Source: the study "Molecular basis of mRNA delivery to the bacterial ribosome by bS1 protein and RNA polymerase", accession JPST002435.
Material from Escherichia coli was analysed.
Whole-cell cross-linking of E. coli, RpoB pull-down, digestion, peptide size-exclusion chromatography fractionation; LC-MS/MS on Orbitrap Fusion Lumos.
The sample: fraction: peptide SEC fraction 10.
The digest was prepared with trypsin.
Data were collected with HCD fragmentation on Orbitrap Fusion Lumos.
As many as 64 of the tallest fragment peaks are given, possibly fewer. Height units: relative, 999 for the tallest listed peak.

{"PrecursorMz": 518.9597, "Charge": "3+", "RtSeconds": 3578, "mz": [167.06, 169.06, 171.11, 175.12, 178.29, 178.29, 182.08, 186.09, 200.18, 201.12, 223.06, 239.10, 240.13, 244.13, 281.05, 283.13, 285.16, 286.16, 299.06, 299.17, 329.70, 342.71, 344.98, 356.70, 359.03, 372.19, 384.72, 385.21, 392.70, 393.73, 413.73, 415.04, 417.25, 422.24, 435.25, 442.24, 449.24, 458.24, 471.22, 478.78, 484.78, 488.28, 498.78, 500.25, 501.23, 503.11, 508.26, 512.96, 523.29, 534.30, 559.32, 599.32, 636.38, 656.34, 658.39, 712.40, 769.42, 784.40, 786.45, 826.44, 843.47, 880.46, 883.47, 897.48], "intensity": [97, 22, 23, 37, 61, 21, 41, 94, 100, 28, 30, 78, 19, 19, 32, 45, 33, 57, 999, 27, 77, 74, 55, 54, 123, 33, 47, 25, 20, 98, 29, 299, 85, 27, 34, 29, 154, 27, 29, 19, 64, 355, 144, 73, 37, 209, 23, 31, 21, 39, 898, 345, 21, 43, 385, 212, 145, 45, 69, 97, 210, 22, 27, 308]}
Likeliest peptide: unassigned